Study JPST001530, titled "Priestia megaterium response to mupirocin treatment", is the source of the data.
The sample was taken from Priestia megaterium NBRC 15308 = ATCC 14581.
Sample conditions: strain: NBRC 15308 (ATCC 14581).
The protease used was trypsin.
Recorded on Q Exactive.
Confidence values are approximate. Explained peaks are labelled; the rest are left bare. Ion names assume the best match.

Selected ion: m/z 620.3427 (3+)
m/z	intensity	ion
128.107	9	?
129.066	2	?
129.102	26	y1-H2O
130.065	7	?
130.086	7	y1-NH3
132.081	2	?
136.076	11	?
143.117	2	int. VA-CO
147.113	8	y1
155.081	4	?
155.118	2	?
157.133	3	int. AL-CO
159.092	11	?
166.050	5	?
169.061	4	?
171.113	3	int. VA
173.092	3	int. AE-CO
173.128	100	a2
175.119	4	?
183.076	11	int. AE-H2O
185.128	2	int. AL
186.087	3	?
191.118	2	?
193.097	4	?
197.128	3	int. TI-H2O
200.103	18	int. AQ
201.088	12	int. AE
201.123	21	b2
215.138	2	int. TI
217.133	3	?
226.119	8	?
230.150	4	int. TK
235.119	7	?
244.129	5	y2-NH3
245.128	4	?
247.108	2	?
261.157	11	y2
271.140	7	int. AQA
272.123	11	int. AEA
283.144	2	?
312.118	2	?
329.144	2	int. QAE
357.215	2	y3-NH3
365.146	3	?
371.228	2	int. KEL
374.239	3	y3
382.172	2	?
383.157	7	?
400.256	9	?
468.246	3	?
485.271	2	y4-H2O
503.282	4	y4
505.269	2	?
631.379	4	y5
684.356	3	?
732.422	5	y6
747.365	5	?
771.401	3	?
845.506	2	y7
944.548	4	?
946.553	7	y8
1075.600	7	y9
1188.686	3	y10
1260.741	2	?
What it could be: {"TVAQAEALETITKELNK": 0.99}
Formula: C80H139N21O29; Monoisotopic mass: 1858.0048 Da; Share of listed intensity explained: 68%; Backbone bonds with an ion: 11 of 16; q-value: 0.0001; Source protein: Adenylate kinase (adk, A0A0B6AEB3); Order not shown by the fragments: T1-V2, A3-A7